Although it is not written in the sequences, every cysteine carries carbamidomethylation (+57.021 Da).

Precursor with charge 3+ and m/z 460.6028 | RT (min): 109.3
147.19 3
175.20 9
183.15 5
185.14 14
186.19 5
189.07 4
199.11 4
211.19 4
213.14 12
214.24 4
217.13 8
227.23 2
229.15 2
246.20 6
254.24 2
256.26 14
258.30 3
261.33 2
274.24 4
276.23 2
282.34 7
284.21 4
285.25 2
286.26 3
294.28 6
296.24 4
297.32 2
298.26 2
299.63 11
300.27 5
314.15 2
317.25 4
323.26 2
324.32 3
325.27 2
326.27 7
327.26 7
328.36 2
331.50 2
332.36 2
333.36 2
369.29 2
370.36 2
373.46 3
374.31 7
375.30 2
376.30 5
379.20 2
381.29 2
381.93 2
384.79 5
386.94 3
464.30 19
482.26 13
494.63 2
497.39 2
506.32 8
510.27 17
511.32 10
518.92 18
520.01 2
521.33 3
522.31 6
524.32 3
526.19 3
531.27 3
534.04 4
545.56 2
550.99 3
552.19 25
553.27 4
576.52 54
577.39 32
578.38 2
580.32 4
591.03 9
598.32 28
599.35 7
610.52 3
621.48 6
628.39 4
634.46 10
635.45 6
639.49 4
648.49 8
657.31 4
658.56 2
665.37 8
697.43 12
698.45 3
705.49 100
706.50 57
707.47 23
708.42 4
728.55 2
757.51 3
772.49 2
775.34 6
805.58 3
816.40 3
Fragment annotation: y1 (147.19), y3 (317.25), y4 (374.31), y5 2+ (256.26), y6 (598.32), y6 2+ (299.63), y7 (697.43), y10 2+ (518.92), y11 2+ (576.52), b5-H2O (552.19), b6-H2O (665.37), y4 isotope (375.30), b5-H2O isotope (553.27), y6 isotope (599.35), y7 isotope (698.45)
Proposed peptide: EVDLLLVSHGLGK (0.99)
Calculated mass: 1378.7820 Da
Mass error: +3.3 ppm
Explained intensity: 25%
Residues the ladder does not order: E1-V2, L11-G12

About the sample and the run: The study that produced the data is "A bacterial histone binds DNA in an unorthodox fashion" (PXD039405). Conditions of this sample: organism: Bdellovibrio bacteriovorus; material: cells; extract: sucrose gradient top fraction (soluble cytosolic proteins); method: LTQ Orbitrap Velos, CID, 120 min stepped gradient. Proteins were subjected to digestion with trypsin. Fragmentation type: CID. Fragment masses are of low resolution, good to about 0.5 m/z.